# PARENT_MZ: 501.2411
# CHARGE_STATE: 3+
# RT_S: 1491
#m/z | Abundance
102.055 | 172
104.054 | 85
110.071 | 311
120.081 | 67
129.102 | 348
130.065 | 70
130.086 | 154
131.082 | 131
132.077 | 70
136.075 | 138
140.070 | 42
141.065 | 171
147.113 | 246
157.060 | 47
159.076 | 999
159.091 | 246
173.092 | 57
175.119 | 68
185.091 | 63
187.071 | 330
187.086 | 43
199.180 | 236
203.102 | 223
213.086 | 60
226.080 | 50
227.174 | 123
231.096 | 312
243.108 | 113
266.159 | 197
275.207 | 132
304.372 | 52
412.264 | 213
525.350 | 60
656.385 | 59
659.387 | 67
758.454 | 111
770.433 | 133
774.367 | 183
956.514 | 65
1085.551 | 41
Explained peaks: y(1) 147.113, y(2) 275.207, y(3) 412.264, y(4) 525.350, y(5) 656.385, y(6) 770.433, y(7) 956.514, y(8) 1085.551, b(2) 187.071, y(1)-H2O 129.102, y(1)-NH3 130.086, a(2) 159.076, int AT 173.092, int TE-CO 203.102, int TE-H2O 213.086, int TE 231.096, int HK 266.159, immonium E 102.055, immonium M 104.054, immonium H 110.071, immonium W 159.091
Best match: DATEEWNMIHKK (confidence 99%)
Mass error: -1.1 ppm
Backbone bonds with an ion: 9 of 11
Neutral mass: 1500.701 Da

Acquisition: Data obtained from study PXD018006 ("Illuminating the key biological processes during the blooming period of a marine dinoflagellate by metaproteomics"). The sample was sourced from Prorocentrum donghaiense. The protein sample was treated with trypsin for digestion. MS instrument: Q Exactive HF | fragmentation: HCD.